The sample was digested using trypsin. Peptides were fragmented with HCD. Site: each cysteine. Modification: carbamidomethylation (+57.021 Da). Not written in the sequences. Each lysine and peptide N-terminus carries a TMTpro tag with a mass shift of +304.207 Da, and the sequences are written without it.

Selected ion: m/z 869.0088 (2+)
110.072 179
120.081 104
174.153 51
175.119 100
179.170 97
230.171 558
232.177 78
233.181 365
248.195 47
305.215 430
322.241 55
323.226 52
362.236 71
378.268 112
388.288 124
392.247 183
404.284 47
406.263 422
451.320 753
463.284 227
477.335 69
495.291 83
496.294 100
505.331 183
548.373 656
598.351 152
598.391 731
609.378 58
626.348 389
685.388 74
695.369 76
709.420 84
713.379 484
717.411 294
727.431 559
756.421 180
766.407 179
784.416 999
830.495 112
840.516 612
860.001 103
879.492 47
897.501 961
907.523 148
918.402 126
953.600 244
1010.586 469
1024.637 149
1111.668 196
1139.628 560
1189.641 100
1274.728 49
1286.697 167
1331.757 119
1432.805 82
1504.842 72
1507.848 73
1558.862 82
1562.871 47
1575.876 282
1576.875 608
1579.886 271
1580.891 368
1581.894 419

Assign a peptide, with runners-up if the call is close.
{"TGYSAILEFK": "99%"}

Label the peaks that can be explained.
* 120.08 = Imm-F
* 305.22 = cleaved tag
* 378.27 = a1
* 406.26 = b1
* 451.32 = y1
* 463.28 = b2
* 598.35 = a3
* 598.39 = y2
* 626.35 = b3
* 685.39 = a4
* 695.37 = b4-H2O
* 709.42 = y3-H2O
* 713.38 = b4
* 727.43 = y3
* 756.42 = a5
* 766.41 = b5-H2O
* 784.42 = b5
* 840.52 = y4
* 860.00 = p-H2O++
* 879.49 = b6-H2O
* 897.50 = b6
* 953.60 = y5
* 1010.59 = b7
* 1024.64 = y6
* 1111.67 = y7
* 1139.63 = b8
* 1274.73 = y8
* 1286.70 = b9
* 1331.76 = y9

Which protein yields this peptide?
Oxysterol-binding protein-related protein 8 (OSBPL8, Q9BZF1, Homo sapiens), residues 598 to 607.